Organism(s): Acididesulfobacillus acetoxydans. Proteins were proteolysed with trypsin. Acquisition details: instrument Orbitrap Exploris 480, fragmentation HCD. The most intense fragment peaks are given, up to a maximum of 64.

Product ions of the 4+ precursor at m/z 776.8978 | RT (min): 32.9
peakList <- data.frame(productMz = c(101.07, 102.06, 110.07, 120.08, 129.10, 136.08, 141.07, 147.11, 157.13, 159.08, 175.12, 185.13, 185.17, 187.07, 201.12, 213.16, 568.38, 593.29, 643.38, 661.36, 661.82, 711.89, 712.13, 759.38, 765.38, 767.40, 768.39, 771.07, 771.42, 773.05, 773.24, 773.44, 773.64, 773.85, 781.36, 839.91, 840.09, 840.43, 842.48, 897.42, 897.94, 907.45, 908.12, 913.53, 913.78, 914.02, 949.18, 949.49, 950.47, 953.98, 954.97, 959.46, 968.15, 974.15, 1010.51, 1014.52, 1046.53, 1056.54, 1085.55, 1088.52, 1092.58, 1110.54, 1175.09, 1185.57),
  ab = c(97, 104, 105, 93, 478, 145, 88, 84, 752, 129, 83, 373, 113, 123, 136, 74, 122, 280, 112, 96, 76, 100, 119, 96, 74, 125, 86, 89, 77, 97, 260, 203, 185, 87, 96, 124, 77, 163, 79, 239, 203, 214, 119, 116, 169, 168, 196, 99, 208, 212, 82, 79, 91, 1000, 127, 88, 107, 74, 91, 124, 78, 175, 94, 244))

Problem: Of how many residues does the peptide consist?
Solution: Length: 29 residues.

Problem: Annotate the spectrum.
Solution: 175.12 (y1 +R), 1088.52 (y10), 1185.57 (y11 +P), 593.29 (y11^2), 661.82 (y12^2 +H), 839.91 (y15^2 +LQD), 897.42 (y16^2 +D), 953.98 (y17^2 +L), 1010.51 (y18^2 +L), 1110.54 (y20^2 +EA), 840.09 (y23^3 +GLK), 907.45 (y25^3 +SD), 950.47 (y26^3 +E), 974.15 (y27^3 +A), 185.13 (b2 +AL), 1014.52 (b10), 1085.55 (b11 +A), 157.13 (a2), 101.07 (Q immonium), 102.06 (E immonium), 110.07 (H immonium), 840.43 (y23^3 isotope)

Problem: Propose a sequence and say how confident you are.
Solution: ALAESDGLKEALLDLQDHPPGDEETLATR, probability 99%